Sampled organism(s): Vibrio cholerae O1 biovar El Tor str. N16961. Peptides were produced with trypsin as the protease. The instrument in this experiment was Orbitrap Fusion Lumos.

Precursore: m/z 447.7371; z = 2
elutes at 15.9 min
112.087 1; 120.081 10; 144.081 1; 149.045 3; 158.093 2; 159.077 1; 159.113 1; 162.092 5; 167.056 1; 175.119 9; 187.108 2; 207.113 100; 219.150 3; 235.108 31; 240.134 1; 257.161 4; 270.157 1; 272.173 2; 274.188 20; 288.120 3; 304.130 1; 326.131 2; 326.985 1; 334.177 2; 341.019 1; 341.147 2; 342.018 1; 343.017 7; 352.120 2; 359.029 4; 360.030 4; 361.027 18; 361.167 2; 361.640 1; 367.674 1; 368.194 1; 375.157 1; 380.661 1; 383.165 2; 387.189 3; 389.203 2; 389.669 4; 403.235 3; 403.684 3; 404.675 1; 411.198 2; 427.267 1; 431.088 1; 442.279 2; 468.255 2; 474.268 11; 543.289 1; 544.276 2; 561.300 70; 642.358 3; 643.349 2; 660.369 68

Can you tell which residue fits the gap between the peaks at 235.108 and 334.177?
A difference of 99.069 is observed; it matches valine (V), residue mass 99.068.

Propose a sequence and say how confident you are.
SFVSAEVR (firm)

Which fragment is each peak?
112.087 imm R-NH3; 120.081 imm F; 158.093 y(1)-NH3; 159.077 internal SA; 159.113 internal VS-CO; 175.119 y(1); 187.108 internal VS; 207.113 a(2); 235.108 b(2); 257.161 y(2)-NH3; 274.188 y(2); 288.120 internal SAE; 334.177 b(3); 387.189 internal VSAE; 403.235 y(3); 474.268 y(4); 543.289 y(5)-H2O; 544.276 y(5)-NH3; 561.300 y(5); 642.358 y(6)-H2O; 643.349 y(6)-NH3; 660.369 y(6)

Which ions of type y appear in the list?
y1, y2, y3, y4, y5 and y6.